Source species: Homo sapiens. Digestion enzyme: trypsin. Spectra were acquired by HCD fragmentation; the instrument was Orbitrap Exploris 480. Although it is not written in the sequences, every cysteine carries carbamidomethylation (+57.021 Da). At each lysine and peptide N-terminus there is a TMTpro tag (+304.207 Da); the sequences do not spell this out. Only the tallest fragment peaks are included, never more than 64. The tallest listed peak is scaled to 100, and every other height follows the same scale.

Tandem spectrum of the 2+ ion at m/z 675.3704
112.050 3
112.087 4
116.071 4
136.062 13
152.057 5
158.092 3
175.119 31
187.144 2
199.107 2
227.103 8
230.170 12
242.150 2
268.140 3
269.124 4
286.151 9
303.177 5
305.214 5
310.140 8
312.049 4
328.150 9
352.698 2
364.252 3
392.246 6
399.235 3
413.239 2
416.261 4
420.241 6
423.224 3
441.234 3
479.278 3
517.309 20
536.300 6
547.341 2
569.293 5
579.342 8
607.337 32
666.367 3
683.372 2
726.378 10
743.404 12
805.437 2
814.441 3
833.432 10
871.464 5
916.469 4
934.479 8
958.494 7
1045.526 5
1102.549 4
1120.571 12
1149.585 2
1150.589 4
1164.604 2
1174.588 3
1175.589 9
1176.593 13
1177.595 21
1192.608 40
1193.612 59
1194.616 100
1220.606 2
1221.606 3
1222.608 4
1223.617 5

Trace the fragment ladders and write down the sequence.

Precursor at m/z 675.3704 and 2+, hence neutral mass 1348.726 Da.

y ions in order from the C-terminus, measured from water plus a proton (19.018):
y1 175.119: +156.101 = R
y2 303.177: +128.058 = Q
y3 416.261: +113.084 = L/I
y4 517.309: +101.048 = T
y6 743.404: +226.095 = a gap (could be E + P, in either order)
y7 814.441: +71.037 = A
y8 871.464: +57.023 = G
y9 958.494: +87.030 = S
The whole peptide (MH+) lies 391.24 above the last y ion, matching S with the terminal +304.21

Starting from a proton (1.007), the b series reads from the N-terminus:
b1 392.246: +391.239 = S with the terminal +304.21
b2 479.278: +87.032 = S
b3 536.300: +57.022 = G
b4 607.337: +71.037 = A
b6 833.432: +226.095 = a gap (could be E + P, in either order)
b7 934.479: +101.047 = T
The gap from the last b ion to the whole peptide (MH+, less water) is 397.24, which corresponds to a gap of unknown composition

Sequence with mass gaps: SSGA[226.095 Da]TLQR. Leu and Ile weigh the same, so both are written L.

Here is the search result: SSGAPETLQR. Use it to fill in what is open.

226.095 Da is PE, whose residues add up to 226.095.
The peptide's calculated mass is 1348.727 Da.

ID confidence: high
Peak labels: 112.087 = imm. R-NH3; 158.092 = y1-NH3; 175.119 = y1; 286.151 = y2-NH3; 303.177 = y2; 305.214 = whole tag; 310.140 = int(PET-H2O); 328.150 = int(PET); 364.252 = a1; 392.246 = b1; 399.235 = y3-NH3; 416.261 = y3; 441.234 = int(PETL); 479.278 = b2; 517.309 = y4; 536.300 = b3; 569.293 = int(PETLQ); 579.342 = a4; 607.337 = b4; 666.367 = precursor-H2O 2+; 726.378 = y6-NH3; 743.404 = y6; 805.437 = a6; 814.441 = y7; 833.432 = b6; 871.464 = y8; 916.469 = b7-H2O; 934.479 = b7; 958.494 = y9